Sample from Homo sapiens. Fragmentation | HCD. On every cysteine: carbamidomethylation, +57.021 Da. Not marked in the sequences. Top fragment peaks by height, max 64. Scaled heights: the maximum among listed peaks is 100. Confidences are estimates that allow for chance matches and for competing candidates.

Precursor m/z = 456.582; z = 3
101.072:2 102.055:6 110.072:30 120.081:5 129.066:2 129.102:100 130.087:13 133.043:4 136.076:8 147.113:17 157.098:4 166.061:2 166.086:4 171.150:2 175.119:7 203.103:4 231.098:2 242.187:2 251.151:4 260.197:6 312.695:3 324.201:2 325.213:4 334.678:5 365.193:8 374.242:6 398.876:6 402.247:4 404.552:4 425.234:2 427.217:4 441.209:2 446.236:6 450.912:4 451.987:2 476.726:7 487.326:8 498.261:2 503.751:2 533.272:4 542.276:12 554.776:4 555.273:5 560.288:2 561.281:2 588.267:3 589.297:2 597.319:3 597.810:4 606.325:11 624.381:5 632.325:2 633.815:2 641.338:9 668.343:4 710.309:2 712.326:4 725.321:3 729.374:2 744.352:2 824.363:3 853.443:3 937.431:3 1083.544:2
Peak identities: Imm-E = 102.055 | Imm-H = 110.072 | a2 = 129.102 | y1-NH3 = 130.087 | y1 = 147.113 | b2 = 157.098 | internal TE-CO = 203.103 | internal TE = 231.098 | y2-H2O = 242.187 | internal HI = 251.151 | y2 = 260.197 | y5++ = 312.695 | internal HIN = 365.193 | y3 = 374.242 | y10+++ = 404.552 | b8++ = 441.209 | parent-NH3+++ = 450.912 | y4 = 487.326 | b5-NH3 = 498.261 | y9-H2O++ = 533.272 | y9++ = 542.276 | b10++ = 554.776 | y10-H2O++ = 597.319 | y10-NH3++ = 597.810 | y10++ = 606.325 | y5 = 624.381 | b7 = 744.352 | y7 = 853.443 | y9 = 1083.544
First choice: GVKTENDHINLK - very strong
Theoretical neutral mass: 1366.7205 Da | Matched intensity: 69% | Protein match: Small ubiquitin-related modifier 3 (SUMO3, P55854) | Location: 9-20 | Neutral mass: 1366.724 Da